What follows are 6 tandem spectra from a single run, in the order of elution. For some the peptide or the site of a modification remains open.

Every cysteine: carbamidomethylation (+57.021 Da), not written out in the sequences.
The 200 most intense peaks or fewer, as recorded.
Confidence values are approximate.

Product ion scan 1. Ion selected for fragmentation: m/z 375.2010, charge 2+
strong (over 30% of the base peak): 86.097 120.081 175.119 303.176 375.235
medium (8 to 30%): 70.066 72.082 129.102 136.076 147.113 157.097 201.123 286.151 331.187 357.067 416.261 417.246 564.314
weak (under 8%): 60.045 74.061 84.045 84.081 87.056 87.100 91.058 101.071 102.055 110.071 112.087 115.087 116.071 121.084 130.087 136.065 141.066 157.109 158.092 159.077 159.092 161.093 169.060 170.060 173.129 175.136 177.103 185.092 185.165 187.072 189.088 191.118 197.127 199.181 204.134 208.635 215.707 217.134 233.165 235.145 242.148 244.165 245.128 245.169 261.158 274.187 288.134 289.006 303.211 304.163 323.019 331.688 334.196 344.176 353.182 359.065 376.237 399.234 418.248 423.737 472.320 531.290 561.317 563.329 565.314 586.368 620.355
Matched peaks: no assignments
Assignment: no confident match

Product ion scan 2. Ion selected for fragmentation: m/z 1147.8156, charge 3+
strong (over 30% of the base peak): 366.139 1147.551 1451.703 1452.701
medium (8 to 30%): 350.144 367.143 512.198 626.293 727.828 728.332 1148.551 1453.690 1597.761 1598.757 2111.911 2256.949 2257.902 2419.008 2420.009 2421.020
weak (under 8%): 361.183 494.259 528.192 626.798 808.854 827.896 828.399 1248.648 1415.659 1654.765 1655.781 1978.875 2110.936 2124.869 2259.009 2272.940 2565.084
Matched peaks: no assignments
Assignment: no reliable match

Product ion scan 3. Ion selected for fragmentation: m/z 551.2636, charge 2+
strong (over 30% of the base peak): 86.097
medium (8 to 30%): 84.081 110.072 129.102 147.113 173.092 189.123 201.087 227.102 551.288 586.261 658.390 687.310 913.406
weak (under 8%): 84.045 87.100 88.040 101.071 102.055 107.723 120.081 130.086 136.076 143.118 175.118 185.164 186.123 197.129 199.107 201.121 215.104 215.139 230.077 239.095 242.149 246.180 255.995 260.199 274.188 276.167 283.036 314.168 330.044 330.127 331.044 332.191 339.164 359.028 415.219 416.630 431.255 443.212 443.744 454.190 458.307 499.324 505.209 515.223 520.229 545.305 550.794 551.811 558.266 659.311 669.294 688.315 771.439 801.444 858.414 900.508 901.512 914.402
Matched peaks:
* 189.123 = y2 +IG
* 415.219 = y4 +PE
* 215.104 = b2 +VD
* 515.223 = b4 +YH
* 586.261 = b5 +A
* 687.310 = b6 +T
* 913.406 = b8 +PE
* 669.294 = b6-18
* 558.266 = a5
* 659.311 = a6
* 173.092 = internal AT
* 199.107 = internal TP
* 227.102 = internal PE
* 84.045 = immonium E-18
* 86.097 = immonium L/I
* 88.040 = immonium D
* 102.055 = immonium E
* 110.072 = immonium H
* 136.076 = immonium Y
* 87.100 = immonium L/I 13C
* 688.315 = b6 13C
* 914.402 = b8 13C
Assignment: VDYHATPEIG (30%) or VDYHATPELG (30%)

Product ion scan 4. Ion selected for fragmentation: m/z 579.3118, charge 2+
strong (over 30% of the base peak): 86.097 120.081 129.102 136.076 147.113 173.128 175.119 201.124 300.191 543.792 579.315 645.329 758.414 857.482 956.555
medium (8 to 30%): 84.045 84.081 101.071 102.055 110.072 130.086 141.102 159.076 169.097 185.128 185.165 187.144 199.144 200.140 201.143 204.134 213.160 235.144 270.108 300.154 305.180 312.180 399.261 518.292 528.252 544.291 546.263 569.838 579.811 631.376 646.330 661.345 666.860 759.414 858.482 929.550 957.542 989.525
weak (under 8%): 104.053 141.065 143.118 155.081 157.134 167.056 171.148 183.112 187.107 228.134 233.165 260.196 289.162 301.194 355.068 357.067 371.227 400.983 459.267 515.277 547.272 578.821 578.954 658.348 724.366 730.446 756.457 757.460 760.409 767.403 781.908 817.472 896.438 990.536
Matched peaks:
* 147.113 = y1 +K
* 204.134 = y2 +G
* 305.180 = y3 +T
* 518.292 = y6 +GGV
* 631.376 = y7 +L
* 730.446 = y8 +V
* 817.472 = y9 +S
* 989.525 = y11 +GD
* 543.792 = y12^2 +P
* 169.097 = b2 +AP
* 129.102 = y1-18
* 130.086 = y1-17
* 187.107 = y2-17
* 141.102 = a2
* 228.134 = internal LGG
* 270.108 = internal PGD
* 300.191 = internal SVL
* 84.081 = immonium K-17
* 86.097 = immonium L/I
* 301.194 = internal SVL 13C
* 544.291 = y12^2 13C
* 990.536 = y11 13C
Assignment: APGDSVLGGVTGK (99%)
Matched intensity: 32%
Source protein: Acyl-CoA dehydrogenase (FRAAL3416, Q0RK98)
Order not shown by the fragments: G3-D4, G8-V10

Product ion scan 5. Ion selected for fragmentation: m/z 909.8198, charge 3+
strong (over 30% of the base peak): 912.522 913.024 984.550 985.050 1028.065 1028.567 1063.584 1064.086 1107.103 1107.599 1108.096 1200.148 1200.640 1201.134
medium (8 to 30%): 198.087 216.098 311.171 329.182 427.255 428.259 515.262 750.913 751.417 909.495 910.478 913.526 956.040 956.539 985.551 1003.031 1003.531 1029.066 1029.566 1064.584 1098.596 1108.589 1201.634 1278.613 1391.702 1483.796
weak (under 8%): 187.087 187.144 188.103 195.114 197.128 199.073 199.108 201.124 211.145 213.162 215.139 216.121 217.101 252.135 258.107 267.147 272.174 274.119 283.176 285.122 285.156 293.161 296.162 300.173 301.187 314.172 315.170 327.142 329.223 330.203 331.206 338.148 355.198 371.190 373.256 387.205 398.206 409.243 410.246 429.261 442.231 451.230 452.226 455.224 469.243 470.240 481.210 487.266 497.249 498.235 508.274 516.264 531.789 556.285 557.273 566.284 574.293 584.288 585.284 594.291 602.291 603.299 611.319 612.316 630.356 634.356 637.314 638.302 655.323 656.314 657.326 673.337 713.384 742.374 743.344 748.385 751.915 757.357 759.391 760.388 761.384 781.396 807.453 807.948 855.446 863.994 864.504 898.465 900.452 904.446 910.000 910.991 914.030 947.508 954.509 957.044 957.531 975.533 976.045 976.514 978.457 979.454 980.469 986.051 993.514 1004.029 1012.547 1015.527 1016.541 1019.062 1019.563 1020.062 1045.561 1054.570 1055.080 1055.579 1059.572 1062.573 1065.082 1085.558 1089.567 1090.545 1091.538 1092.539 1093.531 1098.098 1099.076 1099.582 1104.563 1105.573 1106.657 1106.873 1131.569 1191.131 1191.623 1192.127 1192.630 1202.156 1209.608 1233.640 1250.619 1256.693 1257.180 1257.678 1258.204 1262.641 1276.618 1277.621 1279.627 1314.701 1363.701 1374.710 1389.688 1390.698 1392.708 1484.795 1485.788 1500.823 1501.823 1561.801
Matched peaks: no assignments
Assignment: not identified

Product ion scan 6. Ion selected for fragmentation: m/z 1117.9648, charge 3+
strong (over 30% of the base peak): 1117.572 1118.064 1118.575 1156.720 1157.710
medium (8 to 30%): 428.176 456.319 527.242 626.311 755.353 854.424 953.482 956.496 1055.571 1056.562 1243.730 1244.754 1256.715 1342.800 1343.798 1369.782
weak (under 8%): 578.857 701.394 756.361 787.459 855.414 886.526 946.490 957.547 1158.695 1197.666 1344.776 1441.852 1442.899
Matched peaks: no assignments
Assignment: no confident match

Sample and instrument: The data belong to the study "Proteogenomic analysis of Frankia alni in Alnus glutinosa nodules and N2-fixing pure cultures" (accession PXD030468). Material from Frankia alni was analysed. Proteogenomic comparison of the nitrogen-fixing actinobacterium Frankia alni in symbiosis (Alnus glutinosa root nodules, 21 days after inoculation) with nitrogen-replete pure cultures grown on propionate and ammonium. Proteins were quantified by spectral counting to find those more or less abundant in nodules. Conditions of this sample: strain: ACN14a. Protease used: trypsin. Mass spectrometer used: Q Exactive HF.